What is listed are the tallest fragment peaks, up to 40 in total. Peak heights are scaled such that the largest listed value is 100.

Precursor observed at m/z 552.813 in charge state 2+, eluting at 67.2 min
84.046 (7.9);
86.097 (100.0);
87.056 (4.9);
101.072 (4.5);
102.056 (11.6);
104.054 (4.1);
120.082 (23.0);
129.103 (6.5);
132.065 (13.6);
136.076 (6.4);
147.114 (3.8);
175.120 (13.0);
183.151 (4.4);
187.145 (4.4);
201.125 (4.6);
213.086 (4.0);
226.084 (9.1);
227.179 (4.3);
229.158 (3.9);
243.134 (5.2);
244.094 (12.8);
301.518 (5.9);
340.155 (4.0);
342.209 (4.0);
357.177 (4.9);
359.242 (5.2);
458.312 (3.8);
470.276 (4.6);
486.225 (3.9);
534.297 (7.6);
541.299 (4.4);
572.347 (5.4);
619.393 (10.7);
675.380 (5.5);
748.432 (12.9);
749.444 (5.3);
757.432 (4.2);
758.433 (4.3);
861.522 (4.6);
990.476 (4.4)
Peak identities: 86.10 = imm. L/I | 120.08 = imm. F | 175.12 = y1+ | 748.43 = y6+ | 244.09 = b2+ | 102.06 = imm. E | 619.39 = y5+ | 226.08 = b2-H2O+ | 84.05 = imm. E-H2O | 243.13 = internal LE | 357.18 = b3+ | 861.52 = y7+ | 101.07 = imm. Q | 340.16 = b3-NH3+ | 486.23 = b4+
Best candidate: [+27.9949]-SQLEAIFLR
Confidence in the match: 0.85
Also possible: nothing close
PTMs: formylation on the N-terminus
Calculated monoisotopic mass: 1103.5975 Da
Protein: 5'-3' exonuclease PLD3 (PLD3, Q8IV08)
Location: 458-466
Taxon: Homo sapiens

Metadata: Sampled organism(s): Homo sapiens. Sample details: material: kidney biopsy, formalin-fixed paraffin-embedded; clinical group: focal segmental glomerulosclerosis (children). Proteins were digested with trypsin. Precursors were fragmented using HCD; instrument: Q Exactive HF.